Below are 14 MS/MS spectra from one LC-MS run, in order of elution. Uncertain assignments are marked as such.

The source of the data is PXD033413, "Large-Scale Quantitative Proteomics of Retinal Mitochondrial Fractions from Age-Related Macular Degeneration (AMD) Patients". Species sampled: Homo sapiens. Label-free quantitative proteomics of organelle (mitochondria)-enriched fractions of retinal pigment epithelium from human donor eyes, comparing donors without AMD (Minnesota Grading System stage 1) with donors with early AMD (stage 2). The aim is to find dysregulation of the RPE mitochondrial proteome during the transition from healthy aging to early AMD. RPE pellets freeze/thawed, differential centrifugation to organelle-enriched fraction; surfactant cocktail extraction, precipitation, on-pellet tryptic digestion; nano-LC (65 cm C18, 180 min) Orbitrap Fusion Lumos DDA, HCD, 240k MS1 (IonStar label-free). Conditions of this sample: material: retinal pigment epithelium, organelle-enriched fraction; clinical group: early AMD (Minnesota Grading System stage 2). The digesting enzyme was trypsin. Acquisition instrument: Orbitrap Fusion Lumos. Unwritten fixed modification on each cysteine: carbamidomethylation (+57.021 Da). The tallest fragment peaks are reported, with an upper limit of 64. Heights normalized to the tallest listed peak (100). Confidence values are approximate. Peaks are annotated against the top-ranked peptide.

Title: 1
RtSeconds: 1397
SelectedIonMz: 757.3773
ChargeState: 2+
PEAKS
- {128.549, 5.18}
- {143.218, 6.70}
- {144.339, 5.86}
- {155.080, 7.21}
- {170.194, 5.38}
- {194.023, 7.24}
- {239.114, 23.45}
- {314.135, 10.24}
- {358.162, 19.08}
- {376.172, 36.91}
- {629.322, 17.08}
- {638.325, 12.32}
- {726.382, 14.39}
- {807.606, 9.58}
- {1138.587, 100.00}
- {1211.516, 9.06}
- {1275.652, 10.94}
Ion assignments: 726.382 [y6], 1138.587 [y10], 1275.652 [y11], 638.325 [y11^2], 239.114 [b2], 376.172 [b3], 629.322 [y11-18^2], 358.162 [b3-18]
Sequence: THHPISDHEATLR (confidence 45%); else THHPLSDHEATLR (confidence 45%)
Leucine and isoleucine cannot be told apart here.

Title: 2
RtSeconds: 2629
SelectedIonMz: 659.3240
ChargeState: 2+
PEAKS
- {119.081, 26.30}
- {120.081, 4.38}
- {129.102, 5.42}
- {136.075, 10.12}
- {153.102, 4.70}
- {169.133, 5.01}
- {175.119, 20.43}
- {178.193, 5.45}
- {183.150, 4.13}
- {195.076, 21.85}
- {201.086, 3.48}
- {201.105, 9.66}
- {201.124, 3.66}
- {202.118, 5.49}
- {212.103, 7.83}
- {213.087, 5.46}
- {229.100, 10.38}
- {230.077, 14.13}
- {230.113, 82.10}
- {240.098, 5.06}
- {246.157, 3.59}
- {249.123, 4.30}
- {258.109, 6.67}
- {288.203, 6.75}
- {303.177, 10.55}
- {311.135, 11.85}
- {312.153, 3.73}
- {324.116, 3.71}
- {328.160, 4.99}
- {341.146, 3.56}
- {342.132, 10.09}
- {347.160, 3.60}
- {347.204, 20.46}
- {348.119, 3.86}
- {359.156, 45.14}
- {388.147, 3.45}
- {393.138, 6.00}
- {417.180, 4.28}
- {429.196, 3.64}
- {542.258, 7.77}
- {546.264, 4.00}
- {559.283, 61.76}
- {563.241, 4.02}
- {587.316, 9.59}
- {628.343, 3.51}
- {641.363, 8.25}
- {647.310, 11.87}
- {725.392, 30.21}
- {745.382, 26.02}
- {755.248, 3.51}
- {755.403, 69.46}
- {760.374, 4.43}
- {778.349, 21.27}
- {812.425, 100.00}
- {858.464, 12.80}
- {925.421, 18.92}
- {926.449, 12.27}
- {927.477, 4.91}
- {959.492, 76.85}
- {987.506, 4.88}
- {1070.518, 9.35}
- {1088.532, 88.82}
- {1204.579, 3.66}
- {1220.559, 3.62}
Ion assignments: 175.119 [y1], 246.157 [y2], 347.204 [y3], 559.283 [y5], 755.403 [y7], 812.425 [y8], 959.492 [y9], 1088.532 [y10], 230.113 [b2], 359.156 [b3], 563.241 [b5], 542.258 [y5-17], 1070.518 [y10-18], 212.103 [b2-18], 213.087 [b2-17], 341.146 [b3-18], 342.132 [b3-17], 202.118 [a2], 240.098 [QE-18 internal], 258.109 [QE internal], 312.153 [VPD internal], 120.081 [F immonium]
Sequence: TQEFGPVPDTAR (confidence 99%)
Calculated mass: 1316.6361 Da
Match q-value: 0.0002
Order not fixed by the main ion series: T1-Q2, P6-V7, P8-D9

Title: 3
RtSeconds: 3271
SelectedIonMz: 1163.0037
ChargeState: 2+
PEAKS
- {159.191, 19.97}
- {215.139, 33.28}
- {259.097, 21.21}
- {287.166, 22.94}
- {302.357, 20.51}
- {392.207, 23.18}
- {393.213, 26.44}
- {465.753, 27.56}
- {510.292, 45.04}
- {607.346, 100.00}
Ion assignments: 215.139 [y2], 510.292 [y5], 607.346 [y6], 393.213 [PPPT internal]
Sequence: KWENEEEEEEEEQPPPTPV (confidence 60%)

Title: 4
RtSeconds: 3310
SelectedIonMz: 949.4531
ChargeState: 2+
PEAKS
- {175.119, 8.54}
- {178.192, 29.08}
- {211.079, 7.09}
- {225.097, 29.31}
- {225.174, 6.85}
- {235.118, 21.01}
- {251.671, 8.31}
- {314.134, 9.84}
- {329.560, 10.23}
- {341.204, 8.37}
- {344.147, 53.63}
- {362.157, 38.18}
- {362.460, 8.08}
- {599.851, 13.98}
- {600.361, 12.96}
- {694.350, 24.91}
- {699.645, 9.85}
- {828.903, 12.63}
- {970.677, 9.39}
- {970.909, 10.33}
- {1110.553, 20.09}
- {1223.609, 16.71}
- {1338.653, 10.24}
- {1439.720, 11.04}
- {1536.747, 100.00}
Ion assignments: 175.119 [y1], 694.350 [y5], 1110.553 [y9], 1223.609 [y10], 1338.653 [y11], 1439.720 [y12], 1536.747 [y13], 225.097 [b2], 362.157 [b3], 828.903 [y14-17^2], 344.147 [b3-18], 235.118 [HP internal], 314.134 [PTD internal]
Sequence: SHHPTDITSLDQYVER (confidence 99%)
Calculated mass: 1896.8966 Da
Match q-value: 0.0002
Order not fixed by the main ion series: S1-H2, T8-D11, Q12-E15

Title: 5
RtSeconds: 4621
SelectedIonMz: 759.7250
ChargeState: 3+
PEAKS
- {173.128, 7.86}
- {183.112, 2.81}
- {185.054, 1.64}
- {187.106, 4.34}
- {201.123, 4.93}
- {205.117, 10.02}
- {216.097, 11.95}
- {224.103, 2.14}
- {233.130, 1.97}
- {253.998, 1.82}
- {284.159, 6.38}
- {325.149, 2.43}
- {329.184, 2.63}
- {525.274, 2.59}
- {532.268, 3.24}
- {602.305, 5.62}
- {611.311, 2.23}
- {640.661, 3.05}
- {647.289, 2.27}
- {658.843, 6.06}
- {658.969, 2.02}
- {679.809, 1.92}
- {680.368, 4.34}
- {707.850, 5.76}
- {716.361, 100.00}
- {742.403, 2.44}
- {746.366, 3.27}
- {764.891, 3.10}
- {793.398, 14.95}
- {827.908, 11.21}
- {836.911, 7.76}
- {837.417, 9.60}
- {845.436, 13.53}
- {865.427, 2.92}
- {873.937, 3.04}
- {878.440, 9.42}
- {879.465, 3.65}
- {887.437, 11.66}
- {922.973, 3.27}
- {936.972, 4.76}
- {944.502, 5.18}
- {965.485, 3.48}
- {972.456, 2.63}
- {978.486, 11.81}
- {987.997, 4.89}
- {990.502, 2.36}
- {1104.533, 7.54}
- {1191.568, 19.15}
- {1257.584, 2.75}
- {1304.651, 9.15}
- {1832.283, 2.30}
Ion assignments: 205.117 [y2], 602.305 [b10^2], 658.843 [b11^2], 716.361 [b12^2], 764.891 [b13^2], 793.398 [b14^2], 836.911 [b15^2], 887.437 [b16^2], 936.972 [b17^2], 187.106 [y2-18], 707.850 [b12-17^2], 827.908 [b15-18^2], 878.440 [b16-18^2], 978.486 [b18-18^2], 173.128 [TV-28 internal], 183.112 [TV-18 internal], 201.123 [TV internal], 837.417 [b15^2 isotope]
Sequence: RYCVRPNSGIIDPGSTVTVSV (confidence 90%)
Calculated mass: 2276.1583 Da
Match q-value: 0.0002
Order not fixed by the main ion series: R1-I10, T18-V19, S20-V21

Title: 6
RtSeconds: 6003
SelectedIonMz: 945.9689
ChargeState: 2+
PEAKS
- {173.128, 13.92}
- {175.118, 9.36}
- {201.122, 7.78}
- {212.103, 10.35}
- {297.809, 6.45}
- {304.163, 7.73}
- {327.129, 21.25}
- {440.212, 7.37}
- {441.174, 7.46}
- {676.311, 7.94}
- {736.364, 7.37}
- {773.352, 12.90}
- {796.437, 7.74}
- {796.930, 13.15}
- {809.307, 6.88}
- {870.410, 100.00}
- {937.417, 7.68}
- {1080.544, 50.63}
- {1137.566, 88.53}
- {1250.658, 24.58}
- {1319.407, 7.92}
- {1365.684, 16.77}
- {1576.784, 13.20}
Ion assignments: 175.118 [y1], 304.163 [y2], 676.311 [y5], 773.352 [y6], 870.410 [y7], 1080.544 [y9], 1137.566 [y10], 1250.658 [y11], 1365.684 [y12], 1576.784 [y14], 201.122 [b2], 736.364 [b7-18], 173.128 [a2], 212.103 [NP internal], 327.129 [PND internal], 440.212 [PNDL internal], 441.174 [NPND internal]
Sequence: SLNPNDLGPLPPGWEER (confidence 99%)
Calculated mass: 1889.9272 Da
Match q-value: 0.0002
Order not fixed by the main ion series: S1-L2, P4-N5, P9-L10, G13-E15

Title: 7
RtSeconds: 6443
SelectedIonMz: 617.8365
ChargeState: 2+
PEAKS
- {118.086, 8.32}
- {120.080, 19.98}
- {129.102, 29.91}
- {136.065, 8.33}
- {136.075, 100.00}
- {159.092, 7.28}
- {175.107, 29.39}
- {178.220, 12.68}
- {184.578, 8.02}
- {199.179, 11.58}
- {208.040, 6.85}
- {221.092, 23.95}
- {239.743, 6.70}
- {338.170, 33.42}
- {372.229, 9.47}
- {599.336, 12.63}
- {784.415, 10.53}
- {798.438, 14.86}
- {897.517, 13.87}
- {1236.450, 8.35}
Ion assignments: 118.086 [y1], 175.107 [y2], 338.170 [y3], 798.438 [b8], 897.517 [b9], 199.179 [a2], 221.092 [YG internal], 136.075 [Y immonium]
Sequence: LLGQTDVAVYGV (confidence 85%)
Calculated mass: 1233.6605 Da
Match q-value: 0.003
Order not fixed by the main ion series: L1-A8

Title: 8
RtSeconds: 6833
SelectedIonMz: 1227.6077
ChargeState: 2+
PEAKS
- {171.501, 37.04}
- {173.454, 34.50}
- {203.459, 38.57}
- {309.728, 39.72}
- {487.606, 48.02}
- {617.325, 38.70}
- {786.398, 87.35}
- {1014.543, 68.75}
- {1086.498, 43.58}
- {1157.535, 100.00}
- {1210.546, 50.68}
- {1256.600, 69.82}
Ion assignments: 786.398 [y7], 1086.498 [y10], 1157.535 [y11], 1256.600 [y12]
Sequence: TGTAPLDGCILVVAANDGPMPQTR (confidence 60%)

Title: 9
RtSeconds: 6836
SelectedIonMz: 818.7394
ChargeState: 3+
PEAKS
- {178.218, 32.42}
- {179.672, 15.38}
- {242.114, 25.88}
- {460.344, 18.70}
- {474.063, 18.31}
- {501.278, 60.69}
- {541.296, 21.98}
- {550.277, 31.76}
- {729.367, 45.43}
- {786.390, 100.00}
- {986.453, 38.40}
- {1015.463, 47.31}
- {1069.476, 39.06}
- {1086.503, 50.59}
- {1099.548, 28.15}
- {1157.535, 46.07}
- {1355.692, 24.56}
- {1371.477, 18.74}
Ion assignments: 501.278 [y4], 729.367 [y6], 786.390 [y7], 1015.463 [y9], 1086.503 [y10], 1157.535 [y11], 1355.692 [y13], 541.296 [b6], 986.453 [b10], 1099.548 [b11], 1069.476 [y10-17], 242.114 [b3-18]
Sequence: TGTAPLDGCILVVAANDGPMPQTR (confidence 90%)
Calculated mass: 2453.2043 Da
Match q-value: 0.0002
Order not fixed by the main ion series: T1-L6, D7-I10, N16-D17, P19-M20, P21-R24

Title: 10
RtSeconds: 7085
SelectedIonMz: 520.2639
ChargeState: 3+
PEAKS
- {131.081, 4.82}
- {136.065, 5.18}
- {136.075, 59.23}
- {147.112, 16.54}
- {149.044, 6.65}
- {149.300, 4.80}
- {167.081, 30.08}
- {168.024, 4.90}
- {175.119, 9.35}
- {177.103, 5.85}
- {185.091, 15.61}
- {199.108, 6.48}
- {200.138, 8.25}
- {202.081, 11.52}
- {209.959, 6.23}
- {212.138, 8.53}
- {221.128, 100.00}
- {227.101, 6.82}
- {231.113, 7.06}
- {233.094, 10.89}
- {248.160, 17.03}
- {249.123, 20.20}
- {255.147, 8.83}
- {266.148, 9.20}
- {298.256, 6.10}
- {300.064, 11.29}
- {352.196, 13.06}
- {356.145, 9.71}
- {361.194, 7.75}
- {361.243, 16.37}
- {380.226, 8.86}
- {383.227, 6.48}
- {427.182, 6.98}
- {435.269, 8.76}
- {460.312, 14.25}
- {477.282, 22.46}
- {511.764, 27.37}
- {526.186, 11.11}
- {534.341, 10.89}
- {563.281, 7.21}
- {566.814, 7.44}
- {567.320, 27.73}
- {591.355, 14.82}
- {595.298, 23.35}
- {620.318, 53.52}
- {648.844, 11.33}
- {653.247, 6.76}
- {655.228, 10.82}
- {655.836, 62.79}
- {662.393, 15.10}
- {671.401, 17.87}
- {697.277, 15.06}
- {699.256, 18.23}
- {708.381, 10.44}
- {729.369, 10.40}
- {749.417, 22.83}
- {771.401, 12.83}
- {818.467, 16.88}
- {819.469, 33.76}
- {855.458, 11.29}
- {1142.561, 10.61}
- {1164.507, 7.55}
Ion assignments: 147.112 [y1], 248.160 [y2], 361.243 [y3], 460.312 [y4], 591.355 [y5], 662.393 [y6], 749.417 [y7], 1142.561 [y10], 620.318 [y11^2], 655.836 [y12^2], 729.369 [y13^2], 249.123 [b2], 697.277 [b6], 563.281 [y10-17^2], 231.113 [b2-18], 221.128 [a2]
Sequence: TFAPEEISAMVLTK and a sodium ion in place of a proton (+21.982 Da), position not fixed by the fragments (confidence 90%)

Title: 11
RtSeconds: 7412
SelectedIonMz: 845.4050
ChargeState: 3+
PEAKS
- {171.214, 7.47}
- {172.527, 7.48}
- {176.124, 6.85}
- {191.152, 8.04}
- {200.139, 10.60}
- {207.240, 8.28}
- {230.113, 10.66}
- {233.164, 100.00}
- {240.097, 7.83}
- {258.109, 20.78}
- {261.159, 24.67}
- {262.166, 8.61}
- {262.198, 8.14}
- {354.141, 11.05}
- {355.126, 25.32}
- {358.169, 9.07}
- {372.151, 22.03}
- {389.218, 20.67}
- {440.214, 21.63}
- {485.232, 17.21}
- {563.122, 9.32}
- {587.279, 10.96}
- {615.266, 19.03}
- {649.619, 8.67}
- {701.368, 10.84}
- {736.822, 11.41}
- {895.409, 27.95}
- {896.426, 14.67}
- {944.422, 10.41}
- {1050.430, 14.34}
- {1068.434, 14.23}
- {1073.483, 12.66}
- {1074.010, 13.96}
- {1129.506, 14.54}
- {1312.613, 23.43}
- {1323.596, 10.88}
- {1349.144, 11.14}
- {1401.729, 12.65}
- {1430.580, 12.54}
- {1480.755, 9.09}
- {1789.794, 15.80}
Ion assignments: 1312.613 [y11], 736.822 [y12^2], 1789.794 [y15], 895.409 [y15^2], 1073.483 [y18^2], 261.159 [b2], 389.218 [b3], 615.266 [b5-17], 233.164 [a2], 358.169 [DNK internal], 372.151 [QEN internal], 485.232 [IQEN internal]
Sequence: FIQENIFGICPHMTEDNKDLI (confidence 90%)
Calculated mass: 2533.1981 Da
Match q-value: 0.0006
Order not fixed by the main ion series: F1-I2, E4-I6, F7-I9, P11-I21

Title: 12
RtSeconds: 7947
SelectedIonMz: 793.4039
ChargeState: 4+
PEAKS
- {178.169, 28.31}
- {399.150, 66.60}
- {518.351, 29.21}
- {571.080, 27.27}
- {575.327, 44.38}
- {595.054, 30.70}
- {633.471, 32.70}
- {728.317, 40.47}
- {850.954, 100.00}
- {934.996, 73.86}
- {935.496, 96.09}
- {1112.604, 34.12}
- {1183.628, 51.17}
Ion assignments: 1112.604 [y10], 1183.628 [y11], 850.954 [y16^2], 934.996 [y18^2], 575.327 [b5], 399.150 [PADD internal], 935.496 [y18^2 isotope]
Sequence: QAIYVPADDLTDPAPATTFAHLDATTVLSR (confidence 60%)

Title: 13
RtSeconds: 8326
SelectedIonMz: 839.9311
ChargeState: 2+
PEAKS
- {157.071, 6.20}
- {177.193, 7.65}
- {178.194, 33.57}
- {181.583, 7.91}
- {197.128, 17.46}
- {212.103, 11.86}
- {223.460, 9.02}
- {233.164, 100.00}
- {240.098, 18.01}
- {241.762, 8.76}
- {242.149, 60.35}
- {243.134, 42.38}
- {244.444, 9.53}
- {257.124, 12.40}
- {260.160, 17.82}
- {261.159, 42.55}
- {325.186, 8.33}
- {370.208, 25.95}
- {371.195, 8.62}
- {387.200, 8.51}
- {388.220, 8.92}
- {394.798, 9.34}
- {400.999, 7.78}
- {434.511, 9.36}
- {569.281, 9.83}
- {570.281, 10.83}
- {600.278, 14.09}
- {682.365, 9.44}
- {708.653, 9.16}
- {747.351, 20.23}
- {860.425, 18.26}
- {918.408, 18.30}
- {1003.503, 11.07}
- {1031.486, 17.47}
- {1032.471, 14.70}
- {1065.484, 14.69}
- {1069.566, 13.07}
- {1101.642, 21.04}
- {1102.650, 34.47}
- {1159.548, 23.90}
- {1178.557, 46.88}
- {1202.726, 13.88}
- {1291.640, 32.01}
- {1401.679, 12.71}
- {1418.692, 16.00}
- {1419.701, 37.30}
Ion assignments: 260.160 [y2], 388.220 [y3], 1069.566 [y9], 1418.692 [y12], 261.159 [b2], 860.425 [b7], 1178.557 [b10], 1291.640 [b11], 1419.701 [b12], 242.149 [y2-18], 243.134 [y2-17], 370.208 [y3-18], 371.195 [y3-17], 1401.679 [b12-18], 233.164 [a2], 257.124 [QQ internal]
Sequence: IFFSDIHFGNIQQI (confidence 90%)
Calculated mass: 1677.8515 Da
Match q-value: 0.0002
Order not fixed by the main ion series: I1-F2, F3-D5, I6-H7, F8-N10, Q13-I14

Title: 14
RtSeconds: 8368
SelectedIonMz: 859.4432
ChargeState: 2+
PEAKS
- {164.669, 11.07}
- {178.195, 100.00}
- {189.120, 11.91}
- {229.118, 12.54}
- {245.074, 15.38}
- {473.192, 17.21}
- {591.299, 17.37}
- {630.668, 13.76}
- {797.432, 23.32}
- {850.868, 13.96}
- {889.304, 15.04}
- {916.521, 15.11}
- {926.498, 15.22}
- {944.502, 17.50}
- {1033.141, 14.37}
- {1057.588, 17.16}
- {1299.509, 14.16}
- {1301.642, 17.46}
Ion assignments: 189.120 [y2], 797.432 [b7], 944.502 [b8], 1057.588 [b9], 1301.642 [b11], 926.498 [b8-18]
Sequence: KNAPCILFIDEIDAV (confidence 90%)
Calculated mass: 1716.8757 Da
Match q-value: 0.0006
Order not fixed by the main ion series: K1-L7, D10-E11, I12-D13, A14-V15